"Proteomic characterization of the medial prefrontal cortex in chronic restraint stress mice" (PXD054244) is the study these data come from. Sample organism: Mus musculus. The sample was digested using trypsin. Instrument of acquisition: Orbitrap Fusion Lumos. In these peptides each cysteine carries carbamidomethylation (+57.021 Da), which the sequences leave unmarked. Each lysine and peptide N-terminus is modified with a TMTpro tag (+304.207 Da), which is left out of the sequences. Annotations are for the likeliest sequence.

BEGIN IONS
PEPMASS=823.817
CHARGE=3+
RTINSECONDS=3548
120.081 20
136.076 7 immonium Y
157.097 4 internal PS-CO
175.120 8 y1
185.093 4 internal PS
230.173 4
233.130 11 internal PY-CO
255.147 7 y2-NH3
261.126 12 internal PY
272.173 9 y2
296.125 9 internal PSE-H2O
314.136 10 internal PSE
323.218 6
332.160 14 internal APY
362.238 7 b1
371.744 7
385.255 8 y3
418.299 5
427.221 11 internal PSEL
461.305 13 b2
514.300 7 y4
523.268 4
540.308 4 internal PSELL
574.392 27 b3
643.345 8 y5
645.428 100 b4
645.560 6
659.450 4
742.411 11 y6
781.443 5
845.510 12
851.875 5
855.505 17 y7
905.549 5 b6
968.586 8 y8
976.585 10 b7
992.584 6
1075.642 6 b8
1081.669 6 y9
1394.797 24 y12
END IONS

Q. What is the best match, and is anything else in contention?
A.
  GVLAPYAVPSELLLVEEIPR: high, 99%